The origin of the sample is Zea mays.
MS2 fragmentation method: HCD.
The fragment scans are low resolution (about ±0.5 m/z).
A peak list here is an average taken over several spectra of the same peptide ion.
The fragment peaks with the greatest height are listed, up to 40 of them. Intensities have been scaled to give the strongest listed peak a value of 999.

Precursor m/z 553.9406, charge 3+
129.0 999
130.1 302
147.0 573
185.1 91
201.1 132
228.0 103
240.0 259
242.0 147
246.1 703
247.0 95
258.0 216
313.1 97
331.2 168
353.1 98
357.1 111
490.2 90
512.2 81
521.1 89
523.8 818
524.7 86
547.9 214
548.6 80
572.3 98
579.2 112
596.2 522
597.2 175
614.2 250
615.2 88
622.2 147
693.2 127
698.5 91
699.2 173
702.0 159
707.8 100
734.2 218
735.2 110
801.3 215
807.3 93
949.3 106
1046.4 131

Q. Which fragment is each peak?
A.
147.0  y1
246.1  y2
490.2  y4
734.2  y6
949.3  y8
1046.4  y9
523.8  y9++
702.0  y12++
258.0  b2
614.2  b5
521.1  b9++
707.8  b12++
129.0  y1-H2O
228.0  y2-H2O
572.3  y10-H2O++
240.0  b2-H2O
353.1  b3-H2O
596.2  b5-H2O
512.2  b9-H2O++
699.2  b12-NH3++ or b12-H2O++
547.9  precursor-H2O+++
615.2  b5 13C
735.2  y6 13C

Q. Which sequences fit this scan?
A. EQLKDPSKDEEDVK
Est. probability: 0.99

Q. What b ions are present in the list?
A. b2, b5, b9 and b12.

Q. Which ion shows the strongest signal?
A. The peak at m/z 129.0 is assigned to y1-H2O, which represents the last residue (K), charge 1+ after loss of water.